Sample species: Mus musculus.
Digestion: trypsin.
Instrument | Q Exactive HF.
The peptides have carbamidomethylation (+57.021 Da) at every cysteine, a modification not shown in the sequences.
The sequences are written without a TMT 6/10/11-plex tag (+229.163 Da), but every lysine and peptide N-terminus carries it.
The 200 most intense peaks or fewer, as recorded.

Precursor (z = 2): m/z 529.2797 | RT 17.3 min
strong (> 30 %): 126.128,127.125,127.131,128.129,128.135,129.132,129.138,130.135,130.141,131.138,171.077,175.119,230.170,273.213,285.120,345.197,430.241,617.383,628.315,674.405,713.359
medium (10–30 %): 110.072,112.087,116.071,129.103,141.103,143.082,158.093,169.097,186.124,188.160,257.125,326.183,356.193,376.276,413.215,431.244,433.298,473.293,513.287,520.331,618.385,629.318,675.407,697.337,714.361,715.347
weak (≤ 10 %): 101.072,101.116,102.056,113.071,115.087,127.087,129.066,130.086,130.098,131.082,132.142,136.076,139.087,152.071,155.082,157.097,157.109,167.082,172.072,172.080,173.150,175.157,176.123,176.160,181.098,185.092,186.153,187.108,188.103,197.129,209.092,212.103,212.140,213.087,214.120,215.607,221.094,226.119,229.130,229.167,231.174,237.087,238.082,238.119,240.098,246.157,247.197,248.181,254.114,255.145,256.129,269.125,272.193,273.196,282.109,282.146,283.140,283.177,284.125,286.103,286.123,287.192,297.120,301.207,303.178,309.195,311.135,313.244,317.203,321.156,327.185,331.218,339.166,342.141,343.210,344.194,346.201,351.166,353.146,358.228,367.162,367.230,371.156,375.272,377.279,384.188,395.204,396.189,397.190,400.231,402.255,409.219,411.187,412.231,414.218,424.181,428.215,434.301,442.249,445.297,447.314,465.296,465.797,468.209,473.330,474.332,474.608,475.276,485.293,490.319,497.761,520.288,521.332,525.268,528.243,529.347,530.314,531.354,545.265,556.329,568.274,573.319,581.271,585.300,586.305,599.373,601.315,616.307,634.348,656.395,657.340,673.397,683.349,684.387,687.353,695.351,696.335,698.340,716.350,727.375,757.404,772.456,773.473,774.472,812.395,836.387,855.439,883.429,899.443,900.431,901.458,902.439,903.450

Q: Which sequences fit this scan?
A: DPADSPAR
Confidence: confident

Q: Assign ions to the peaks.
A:
tag reporter	127.13
y4	430.24
tag reporter	127.13
tag reporter	128.14
y7	713.36
tag reporter	131.14
cleaved tag	230.17
tag reporter	129.13
tag reporter	129.14
tag reporter	130.14
y1	175.12
b1	345.20
tag reporter	126.13
b4	628.32
tag reporter	130.14
tag reporter	128.13
y7 iso1	714.36
y1-NH3	158.09
y3-NH3	326.18
b5	715.35
y4 iso1	431.24
imm R-NH3	112.09
b3	513.29
b5-H2O	697.34
y4-NH3	413.22
b4 iso1	629.32
y3	343.21
cleaved tag iso1	231.17
internal PAD	284.13
b1 iso1	346.20
y2-NH3	229.13
b2	442.25
y7-NH3	696.34
internal PADS	371.16
y4-H2O	412.23
b5 iso1	716.35
y5	545.27
internal SPA-H2O	238.12
a5	687.35
a3	485.29
y1 iso1	176.12
y7-H2O	695.35
y1-H2O	157.11
internal SPA	256.13
y6	616.31
tag reporter iso1	132.14
a1	317.20
y2	246.16
b7	883.43
y3-NH3 iso1	327.19
b6	812.40
internal PADSP	468.21
b5-H2O iso1	698.34
a7	855.44
y4-NH3 iso1	414.22

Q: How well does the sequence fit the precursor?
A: m/z calculated: 529.2774. Resulting error: +4.3 ppm.